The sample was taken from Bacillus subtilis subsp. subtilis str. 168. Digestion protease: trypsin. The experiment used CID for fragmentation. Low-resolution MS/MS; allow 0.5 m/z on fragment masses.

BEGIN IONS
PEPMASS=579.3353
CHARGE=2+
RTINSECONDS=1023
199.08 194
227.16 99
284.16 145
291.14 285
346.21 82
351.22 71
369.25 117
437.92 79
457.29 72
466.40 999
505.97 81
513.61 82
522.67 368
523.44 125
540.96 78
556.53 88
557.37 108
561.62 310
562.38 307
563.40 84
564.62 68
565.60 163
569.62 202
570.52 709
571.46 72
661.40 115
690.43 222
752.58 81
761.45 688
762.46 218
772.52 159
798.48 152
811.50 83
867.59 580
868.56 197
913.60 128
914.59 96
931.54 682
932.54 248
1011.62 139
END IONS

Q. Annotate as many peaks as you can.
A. 227.16 b(2); 284.16 b(3); 291.14 y(3); 369.25 a(4); 437.92 y(8) 2+; 457.29 y(9)-H2O 2+; 466.40 y(9) 2+; 522.67 y(10) 2+; 562.38 y(5); 563.40 y(5) iso1; 570.52 p-H2O 2+; 690.43 y(6); 752.58 b(7); 761.45 y(7); 762.46 y(7) iso1; 867.59 b(8); 868.56 b(8) iso1; 913.60 y(9)-H2O; 914.59 y(9)-H2O iso1; 931.54 y(9); 932.54 y(9) iso1; 1011.62 b(10)

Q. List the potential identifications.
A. LIGIAQRDGSK
Reliability: 99%